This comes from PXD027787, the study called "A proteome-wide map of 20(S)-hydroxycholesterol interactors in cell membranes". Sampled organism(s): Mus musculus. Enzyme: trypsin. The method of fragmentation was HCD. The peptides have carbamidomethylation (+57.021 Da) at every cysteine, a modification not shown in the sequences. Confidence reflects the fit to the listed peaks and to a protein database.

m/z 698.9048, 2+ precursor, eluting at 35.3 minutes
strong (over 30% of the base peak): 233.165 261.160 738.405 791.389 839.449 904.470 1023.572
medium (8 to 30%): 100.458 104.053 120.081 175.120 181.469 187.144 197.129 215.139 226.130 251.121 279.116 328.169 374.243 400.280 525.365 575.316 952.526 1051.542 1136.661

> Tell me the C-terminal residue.
Arginine, R.

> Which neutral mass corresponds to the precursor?
It is 1395.795 Da, since (m/z − 1.00728) × 2 gives that value.

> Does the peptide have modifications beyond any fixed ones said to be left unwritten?
No modifications to list.

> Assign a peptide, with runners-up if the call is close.
LFIALTGLQHAGR
Reliability: high, 99%

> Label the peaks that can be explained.
120.08  imm. F
175.12  y1
187.14  int LT-CO
197.13  int LT-H2O
215.14  int LT
233.17  a2
261.16  b2
374.24  b3
738.41  y7
839.45  y8
952.53  y9
1023.57  y10
1136.66  y11

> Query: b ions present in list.
b2 and b3.

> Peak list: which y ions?
y1, y7, y8, y9, y10 and y11.

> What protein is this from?
Complex I assembly factor ACAD9, mitochondrial (Acad9, Q8JZN5), residues 438 to 450.